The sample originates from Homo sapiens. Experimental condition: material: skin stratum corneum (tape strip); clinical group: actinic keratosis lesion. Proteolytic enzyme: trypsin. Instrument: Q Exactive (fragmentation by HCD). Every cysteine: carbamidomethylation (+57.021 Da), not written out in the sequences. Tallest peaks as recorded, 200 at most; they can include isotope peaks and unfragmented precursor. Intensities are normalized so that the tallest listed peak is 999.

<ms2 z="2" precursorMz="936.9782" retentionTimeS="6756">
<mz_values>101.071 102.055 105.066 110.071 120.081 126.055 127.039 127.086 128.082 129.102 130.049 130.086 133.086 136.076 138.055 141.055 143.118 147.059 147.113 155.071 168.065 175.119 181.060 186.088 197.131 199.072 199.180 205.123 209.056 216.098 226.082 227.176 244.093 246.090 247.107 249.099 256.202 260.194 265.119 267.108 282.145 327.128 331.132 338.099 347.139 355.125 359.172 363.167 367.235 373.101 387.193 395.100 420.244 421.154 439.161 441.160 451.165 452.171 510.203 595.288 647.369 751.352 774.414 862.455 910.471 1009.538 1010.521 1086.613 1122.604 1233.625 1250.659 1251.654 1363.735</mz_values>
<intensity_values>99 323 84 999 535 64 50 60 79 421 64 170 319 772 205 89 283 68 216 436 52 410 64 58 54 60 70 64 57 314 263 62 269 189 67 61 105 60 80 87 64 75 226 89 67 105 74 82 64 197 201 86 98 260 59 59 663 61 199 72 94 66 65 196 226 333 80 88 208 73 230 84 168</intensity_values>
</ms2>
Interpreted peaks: {"147.113": "y1", "420.244": "y4", "647.369": "y7", "862.455": "y9", "1009.538": "y10", "1122.604": "y11", "1250.659": "y12", "1363.735": "y13", "439.161": "b3", "510.203": "b4", "751.352": "b6", "129.102": "y1-H2O", "130.086": "y1-NH3", "1233.625": "y12-NH3", "774.414": "y15-H2O²⁺", "421.154": "b3-H2O", "363.167": "int FSQ", "101.071": "Imm-Q", "120.081": "Imm-F", "136.076": "Imm-Y", "1251.654": "y12 iso1"}
Hits:
1) (+43.01)-YTMALQIFSQGGISSVK | 25%